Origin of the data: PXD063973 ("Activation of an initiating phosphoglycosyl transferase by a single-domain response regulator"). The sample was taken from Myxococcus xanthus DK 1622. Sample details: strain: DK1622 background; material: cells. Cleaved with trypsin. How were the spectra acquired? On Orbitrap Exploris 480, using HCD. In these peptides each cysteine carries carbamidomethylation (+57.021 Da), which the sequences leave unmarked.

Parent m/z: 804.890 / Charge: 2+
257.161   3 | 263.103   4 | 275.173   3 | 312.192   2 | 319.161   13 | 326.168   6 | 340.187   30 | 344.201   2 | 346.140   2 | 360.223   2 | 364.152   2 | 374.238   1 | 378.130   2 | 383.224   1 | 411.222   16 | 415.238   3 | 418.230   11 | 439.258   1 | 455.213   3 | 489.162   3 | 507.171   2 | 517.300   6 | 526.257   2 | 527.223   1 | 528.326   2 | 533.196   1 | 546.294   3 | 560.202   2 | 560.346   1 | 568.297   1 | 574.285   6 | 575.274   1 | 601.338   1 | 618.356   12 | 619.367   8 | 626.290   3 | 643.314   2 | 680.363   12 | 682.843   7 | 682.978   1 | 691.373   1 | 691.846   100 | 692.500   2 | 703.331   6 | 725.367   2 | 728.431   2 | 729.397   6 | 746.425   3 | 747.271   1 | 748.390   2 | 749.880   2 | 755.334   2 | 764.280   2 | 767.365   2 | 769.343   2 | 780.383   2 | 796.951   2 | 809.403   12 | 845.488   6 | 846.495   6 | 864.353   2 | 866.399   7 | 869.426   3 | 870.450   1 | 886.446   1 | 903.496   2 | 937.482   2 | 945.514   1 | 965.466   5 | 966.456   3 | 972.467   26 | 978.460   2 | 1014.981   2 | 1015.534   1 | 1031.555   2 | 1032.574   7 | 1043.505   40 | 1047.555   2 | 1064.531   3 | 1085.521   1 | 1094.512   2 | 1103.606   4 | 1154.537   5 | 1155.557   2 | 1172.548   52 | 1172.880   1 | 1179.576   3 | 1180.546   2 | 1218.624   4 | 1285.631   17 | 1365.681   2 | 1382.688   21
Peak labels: 257.161 -> y2-H2O, 275.173 -> y2, 364.152 -> a3, 374.238 -> y3, 489.162 -> b4-H2O, 507.171 -> b4, 560.202 -> b5-H2O, 601.338 -> y5-NH3, 618.356 -> y5, 682.843 -> y11^2, 729.397 -> y6-NH3, 746.425 -> y6, 764.280 -> b6, 845.488 -> y7, 846.495 -> y7 13C, 1031.555 -> y8
Plausible peptides: {"EDFDAWVQPFVQK": "probable, 90%"}
Elemental formula: C76H105N17O22
Cleavages seen: 8 of 12
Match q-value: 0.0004
Organism: Myxococcus xanthus
Residues whose order the peaks leave open: E1-D2, F3-D4, P9-F10, Q12-K13